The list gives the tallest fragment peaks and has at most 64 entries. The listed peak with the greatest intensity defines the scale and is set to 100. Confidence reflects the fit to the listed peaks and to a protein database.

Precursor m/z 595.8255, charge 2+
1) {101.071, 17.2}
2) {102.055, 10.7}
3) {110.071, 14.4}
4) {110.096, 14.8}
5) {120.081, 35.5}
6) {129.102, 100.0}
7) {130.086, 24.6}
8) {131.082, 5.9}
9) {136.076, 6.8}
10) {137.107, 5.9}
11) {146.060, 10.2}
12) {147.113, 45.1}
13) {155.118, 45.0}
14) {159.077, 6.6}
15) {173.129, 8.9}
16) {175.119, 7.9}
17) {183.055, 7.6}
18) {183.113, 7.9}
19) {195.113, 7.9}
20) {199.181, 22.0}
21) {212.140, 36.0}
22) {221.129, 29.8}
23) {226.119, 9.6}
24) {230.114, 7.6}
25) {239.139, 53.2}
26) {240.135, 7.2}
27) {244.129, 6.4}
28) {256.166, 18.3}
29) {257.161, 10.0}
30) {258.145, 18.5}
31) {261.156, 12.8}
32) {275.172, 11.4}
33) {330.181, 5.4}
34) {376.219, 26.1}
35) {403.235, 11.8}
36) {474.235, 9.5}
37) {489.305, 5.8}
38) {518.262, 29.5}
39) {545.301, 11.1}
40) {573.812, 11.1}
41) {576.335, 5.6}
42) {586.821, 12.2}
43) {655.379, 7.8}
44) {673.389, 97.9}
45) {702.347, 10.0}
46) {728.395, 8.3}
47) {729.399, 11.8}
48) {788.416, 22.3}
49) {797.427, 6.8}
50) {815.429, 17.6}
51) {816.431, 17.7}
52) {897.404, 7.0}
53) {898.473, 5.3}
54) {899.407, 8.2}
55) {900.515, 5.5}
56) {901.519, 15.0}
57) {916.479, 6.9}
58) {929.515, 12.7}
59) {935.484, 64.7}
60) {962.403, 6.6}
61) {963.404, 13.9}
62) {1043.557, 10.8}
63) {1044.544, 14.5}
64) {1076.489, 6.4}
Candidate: (+26.02)-TKFDPSLTQK (prob. 80%)
Observed mass: 1189.636 Da
Assignments: 129.10: y1-H2O, 673.39: y6, 935.48: y8, 239.14: b2-NH3, 147.11: y1, 120.08: F immonium, 518.26: b4, 376.22: y3, 130.09: y1-NH3, 788.42: y7, 258.15: y2-NH3, 256.17: b2, 816.43: b7+i, 815.43: b7, 101.07: Q immonium, 1044.54: b9, 586.82: precursor-H2O^2, 403.24: b3, 275.17: y2, 702.35: b6, 257.16: y2-H2O, 655.38: y6-H2O, 230.11: internal TQ, 916.48: b8, 797.43: b7-H2O, 489.31: y4, 576.34: y5, 898.47: b8-H2O

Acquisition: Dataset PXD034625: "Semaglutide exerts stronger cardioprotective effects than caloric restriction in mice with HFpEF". The sample was obtained from Mus musculus. The sample: material: blood plasma. The proteins were cleaved with trypsin. The fragments were produced by HCD.